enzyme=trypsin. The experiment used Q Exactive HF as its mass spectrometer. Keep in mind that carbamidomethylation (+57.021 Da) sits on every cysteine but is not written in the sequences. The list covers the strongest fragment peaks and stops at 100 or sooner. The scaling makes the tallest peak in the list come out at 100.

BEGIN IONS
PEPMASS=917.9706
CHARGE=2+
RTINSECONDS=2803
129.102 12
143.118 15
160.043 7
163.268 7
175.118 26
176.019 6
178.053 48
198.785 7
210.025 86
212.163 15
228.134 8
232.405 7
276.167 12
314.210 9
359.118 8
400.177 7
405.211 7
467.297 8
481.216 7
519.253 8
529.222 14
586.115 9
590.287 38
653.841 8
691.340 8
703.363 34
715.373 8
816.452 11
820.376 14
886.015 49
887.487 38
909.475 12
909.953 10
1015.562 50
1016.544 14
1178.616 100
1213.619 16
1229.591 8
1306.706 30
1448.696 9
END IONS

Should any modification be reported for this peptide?
Nope.

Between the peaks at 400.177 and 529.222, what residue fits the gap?
The distance between the peaks is 129.045, which fits the residue mass of glutamate (E), 129.043.

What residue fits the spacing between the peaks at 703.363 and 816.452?
Taking the difference yields 113.089, in agreement with leucine or isoleucine (L/I), residue mass 113.084.

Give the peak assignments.
ion	m/z
y10	1178.616
y9	1015.562
y5	590.287
y8	887.487
y6	703.363
y11	1306.706
y1	175.118
a2	143.118
b7	820.376
b5	529.222
y2	276.167
y7	816.452
DNE internal	359.118
y4	519.253
y3	405.211
b4	400.177

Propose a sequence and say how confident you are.
AVDNEKYQALLANETR
ID confidence: 0.99
Runners-up: none in contention